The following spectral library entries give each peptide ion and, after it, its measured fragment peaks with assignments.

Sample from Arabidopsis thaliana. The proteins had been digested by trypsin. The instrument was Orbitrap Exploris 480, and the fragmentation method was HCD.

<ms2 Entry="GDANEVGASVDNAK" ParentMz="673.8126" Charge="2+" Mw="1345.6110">
<masses>127.086 129.102 136.075 147.111 152.488 173.055 175.119 183.112 186.087 207.112 209.324 232.140 244.093 281.120 297.154 305.292 313.110 332.190 341.215 357.514 369.176 398.129 398.237 423.170 447.218 510.225 511.228 546.292 628.291 633.316 665.295 761.379 827.375 860.450 989.497 1130.417 1158.391</masses>
<heights>14 35 23 16 10 15 31 11 19 13 11 58 31 10 14 10 11 23 14 10 12 47 18 12 19 15 17 12 14 29 13 100 15 27 21 12 12</heights>
<label>"" "y1-H2O" "" "y1" "" "b2" "" "" "" "" "" "" "b3" "" "" "" "" "y3" "" "" "" "" "" "" "y4" "" "" "y5" "" "y6" "precursor-NH3++" "y8" "" "y9" "y10" "" ""</label>
</ms2>
Estimated probability: 99%

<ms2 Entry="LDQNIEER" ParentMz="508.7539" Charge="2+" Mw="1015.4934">
<masses>129.066 129.102 130.086 131.081 136.075 147.113 155.082 157.133 158.092 159.076 159.112 175.119 183.113 187.108 192.101 198.087 200.103 201.123 218.150 229.117 240.134 242.114 244.092 269.125 286.141 287.135 297.155 304.162 311.171 329.182 340.195 347.193 355.161 357.174 366.202 368.191 370.689 385.695 415.187 431.235 433.205 436.231 500.265 503.283 525.264 546.286 601.304 602.325 614.308 632.325 643.317 660.333 672.318 687.362 713.388 731.392 740.372 751.362 771.365 788.391 818.425 886.395 889.469 903.415</masses>
<heights>76 72 17 10 32 34 31 19 9 17 19 51 23 18 9 9 29 32 31 20 13 7 10 26 18 22 9 28 9 18 8 26 8 10 8 8 24 26 13 9 29 7 8 52 8 28 11 8 17 100 39 48 8 7 7 48 16 9 27 48 66 11 29 57</heights>
<label>"" "" "" "" "" "" "" "" "y1-NH3" "" "" "y1" "" "" "" "" "" "a2" "" "b2" "" "" "" "" "" "y2-NH3" "" "y2" "" "a3" "" "" "" "b3" "" "" "" "y6-H2O++" "y3-H2O" "" "y3" "" "" "" "" "y4" "" "" "" "" "" "y5" "" "" "" "" "" "" "y6-NH3" "y6" "" "y7-NH3" "" "y7"</label>
</ms2>
Estimated probability: 99%

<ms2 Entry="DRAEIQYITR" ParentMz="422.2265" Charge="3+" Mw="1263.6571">
<masses>120.080 129.089 129.102 130.064 130.086 136.075 141.101 143.117 147.112 155.081 157.133 159.091 169.097 170.059 171.112 171.148 173.127 175.118 183.111 183.148 185.127 186.123 187.143 199.180 201.122 204.134 211.143 213.086 226.153 242.185 247.108 249.158 259.139 265.117 276.167 303.176 326.170 356.244 367.194 389.250 454.262 454.719 472.213 496.238 505.232 515.362 518.767 552.313 553.308 573.341 583.274 585.295 602.327 644.370 658.350 660.324 663.344 698.293 711.486 713.355 731.378 811.381 890.430 908.431</masses>
<heights>29 3 100 7 11 31 3 6 17 4 4 4 3 3 4 7 3 19 3 10 3 4 3 14 3 10 5 4 4 7 3 3 4 3 8 5 4 3 11 9 3 5 22 3 4 5 9 12 5 4 12 9 4 6 4 3 9 19 4 5 3 7 3 26</heights>
<label>"" "" "" "" "" "immonium Y" "" "" "" "" "" "" "" "" "" "" "" "y1" "" "" "" "y3-H2O++" "" "" "" "" "" "" "" "" "" "" "y2-NH3" "" "y2" "" "" "" "" "y3" "" "" "b4" "" "" "" "" "y4" "" "" "" "b5" "" "" "" "" "y5-NH3" "" "" "b6" "" "" "" ""</label>
</ms2>
Estimated probability: 99%